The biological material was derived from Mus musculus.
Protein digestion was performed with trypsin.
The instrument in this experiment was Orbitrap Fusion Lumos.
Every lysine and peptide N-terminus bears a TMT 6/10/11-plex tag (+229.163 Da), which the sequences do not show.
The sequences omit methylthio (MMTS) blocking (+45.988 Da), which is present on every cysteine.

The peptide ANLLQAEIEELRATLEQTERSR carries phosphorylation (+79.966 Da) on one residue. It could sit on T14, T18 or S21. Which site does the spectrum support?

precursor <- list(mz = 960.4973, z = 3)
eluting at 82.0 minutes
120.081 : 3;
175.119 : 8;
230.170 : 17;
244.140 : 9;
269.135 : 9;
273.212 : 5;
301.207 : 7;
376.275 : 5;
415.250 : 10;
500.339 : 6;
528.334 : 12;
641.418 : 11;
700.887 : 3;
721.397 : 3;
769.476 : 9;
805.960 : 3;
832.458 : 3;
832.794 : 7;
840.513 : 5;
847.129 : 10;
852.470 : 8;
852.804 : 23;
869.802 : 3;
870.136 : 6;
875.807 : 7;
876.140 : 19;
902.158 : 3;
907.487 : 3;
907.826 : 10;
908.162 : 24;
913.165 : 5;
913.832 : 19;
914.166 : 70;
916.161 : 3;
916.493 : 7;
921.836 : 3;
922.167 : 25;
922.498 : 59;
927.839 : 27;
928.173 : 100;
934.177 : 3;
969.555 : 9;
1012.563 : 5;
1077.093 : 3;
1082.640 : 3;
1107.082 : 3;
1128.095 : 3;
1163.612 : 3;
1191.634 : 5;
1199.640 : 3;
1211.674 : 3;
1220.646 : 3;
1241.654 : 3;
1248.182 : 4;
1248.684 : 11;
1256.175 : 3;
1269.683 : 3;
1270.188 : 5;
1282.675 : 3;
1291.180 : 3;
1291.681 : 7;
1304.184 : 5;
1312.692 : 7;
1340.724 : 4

S21 fits b19^2 at 1191.634 and b20^2 at 1269.683; the alternative, T18, fails to. Placement on S21 fits b16^2 at 1012.563, b19^2 at 1191.634 and b20^2 at 1269.683; placement on T14 does not. The site turns out to be S21: ANLLQAEIEELRATLEQTERS(+79.97)R.

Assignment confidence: 95%
Peaks accounted for: 927.839 is prec-98^3, 230.170 is cleaved tag, 528.334 is b3, 641.418 is b4, 415.250 is b2, 969.555 is b7, 244.140 is y2-98, 769.476 is b5, 175.119 is y1, 301.207 is b1, 500.339 is a3, 840.513 is b6, 273.212 is a1, 1270.188 is b20^2+i, 1191.634 is b19^2, 1012.563 is b16^2, 1340.724 is b10, 721.397 is y12-98^2, 1211.674 is b9, 832.458 is b13-17^2, 1082.640 is b8, 1269.683 is b20^2